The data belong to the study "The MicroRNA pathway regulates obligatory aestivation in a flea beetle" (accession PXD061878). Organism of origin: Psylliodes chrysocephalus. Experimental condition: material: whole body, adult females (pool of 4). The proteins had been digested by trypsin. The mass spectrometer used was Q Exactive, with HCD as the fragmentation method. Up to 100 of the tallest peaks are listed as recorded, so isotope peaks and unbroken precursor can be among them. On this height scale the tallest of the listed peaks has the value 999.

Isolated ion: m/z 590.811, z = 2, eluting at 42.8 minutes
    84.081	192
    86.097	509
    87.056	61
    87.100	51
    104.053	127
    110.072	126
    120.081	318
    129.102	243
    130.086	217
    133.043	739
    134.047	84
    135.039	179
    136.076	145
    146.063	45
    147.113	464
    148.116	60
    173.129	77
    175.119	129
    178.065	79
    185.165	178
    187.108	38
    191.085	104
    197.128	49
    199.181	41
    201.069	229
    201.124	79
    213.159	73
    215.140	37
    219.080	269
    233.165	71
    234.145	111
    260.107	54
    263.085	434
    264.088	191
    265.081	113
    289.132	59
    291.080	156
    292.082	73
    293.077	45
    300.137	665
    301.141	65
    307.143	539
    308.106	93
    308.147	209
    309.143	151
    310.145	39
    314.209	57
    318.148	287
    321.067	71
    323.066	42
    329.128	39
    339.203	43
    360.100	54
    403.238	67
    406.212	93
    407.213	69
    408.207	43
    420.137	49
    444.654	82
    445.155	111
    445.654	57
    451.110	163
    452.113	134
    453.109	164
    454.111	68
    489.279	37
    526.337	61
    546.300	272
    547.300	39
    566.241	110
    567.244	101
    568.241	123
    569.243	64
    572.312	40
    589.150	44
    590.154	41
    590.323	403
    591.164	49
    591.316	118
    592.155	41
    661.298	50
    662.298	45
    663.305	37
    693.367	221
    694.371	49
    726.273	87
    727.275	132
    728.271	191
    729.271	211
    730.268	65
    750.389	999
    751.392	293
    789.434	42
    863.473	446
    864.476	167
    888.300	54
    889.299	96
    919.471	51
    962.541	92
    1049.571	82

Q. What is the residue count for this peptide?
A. It contains 12 residues.

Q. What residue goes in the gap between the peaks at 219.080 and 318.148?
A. The residue matching the gap of 99.068 is valine (V), residue mass 99.068.

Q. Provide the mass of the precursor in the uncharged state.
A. 1179.607 Da, found by subtracting 1.00728 from the m/z and multiplying the difference by 2.

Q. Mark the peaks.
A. 175.119 y1, 489.279 y5, 546.300 y6, 693.367 y7, 750.389 y8, 863.473 y9, 962.541 y10, 1049.571 y11, 219.080 b2, 318.148 b3, 201.069 b2-18, 300.137 b3-18, 191.085 a2, 86.097 immonium L/I, 104.053 immonium M, 120.081 immonium F, 87.100 immonium L/I isotope, 301.141 b3-18 isotope, 547.300 y6 isotope, 694.371 y7 isotope, 751.392 y8 isotope, 864.476 y9 isotope

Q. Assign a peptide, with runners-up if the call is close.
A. MSVIGFGTGGVR (confidence 0.99)

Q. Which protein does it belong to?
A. NADP-dependent oxidoreductase domain-containing protein (PSYICH_LOCUS9637, A0A9P0CYL7), residues 38 to 49.

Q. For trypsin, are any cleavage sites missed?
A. It has none.